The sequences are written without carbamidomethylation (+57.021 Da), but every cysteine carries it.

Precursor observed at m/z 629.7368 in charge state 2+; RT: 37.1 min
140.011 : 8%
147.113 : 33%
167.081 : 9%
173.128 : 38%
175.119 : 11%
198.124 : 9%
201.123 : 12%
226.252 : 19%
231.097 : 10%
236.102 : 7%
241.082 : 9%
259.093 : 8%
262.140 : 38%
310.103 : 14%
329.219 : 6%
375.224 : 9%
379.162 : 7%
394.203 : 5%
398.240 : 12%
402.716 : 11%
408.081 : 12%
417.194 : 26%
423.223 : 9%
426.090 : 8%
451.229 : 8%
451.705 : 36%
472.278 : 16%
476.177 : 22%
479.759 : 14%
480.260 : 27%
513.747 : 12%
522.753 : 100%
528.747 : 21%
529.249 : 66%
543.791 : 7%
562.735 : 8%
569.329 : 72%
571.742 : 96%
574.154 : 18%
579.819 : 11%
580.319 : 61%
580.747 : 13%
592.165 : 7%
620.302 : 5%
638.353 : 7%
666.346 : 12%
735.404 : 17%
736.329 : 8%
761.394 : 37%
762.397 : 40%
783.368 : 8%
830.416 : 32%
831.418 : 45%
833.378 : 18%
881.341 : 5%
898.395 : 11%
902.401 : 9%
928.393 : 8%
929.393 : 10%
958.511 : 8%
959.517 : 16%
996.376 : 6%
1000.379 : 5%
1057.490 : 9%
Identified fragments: 147.113 -> y1 +K, 262.140 -> y2 +D, 375.224 -> y3 +L, 472.278 -> y4 +P, 569.329 -> y5 +P, 736.329 -> y6 +S(ph), 833.378 -> y7 +P, 417.194 -> y7++, 1000.379 -> y8 +S(ph), 259.093 -> b2 +EE, 426.090 -> b3 +S(ph), 638.353 -> y6-H3PO4, 735.404 -> y7-H3PO4, 902.401 -> y8-H3PO4, 451.705 -> y8-H3PO4++, 241.082 -> b2-H2O, 408.081 -> b3-H2O, 592.165 -> b5-H3PO4, 231.097 -> a2, 580.747 -> p-H3PO4++, 423.223 -> int PPLD
ID: EES(ph)PS(ph)PPLDK (prob. 0.99)
Mods: phosphorylation on S3 and phosphorylation on S5; Chemical formula: C47H77N11O25P2; Backbone bonds with an ion: 8 of 9; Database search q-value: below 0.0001

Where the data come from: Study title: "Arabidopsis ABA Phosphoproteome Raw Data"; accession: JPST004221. The sample originates from Arabidopsis thaliana. Conditions of this sample: strain: Col-0; genotype: wild type; material: shoot; treatment: abscisic acid (ABA); dose: 50 µM; time: 90 min; extract: phosphopeptide enrichment (HAMMOC). The digest was prepared with trypsin. The instrument in this experiment was Q Exactive; ions were fragmented by HCD.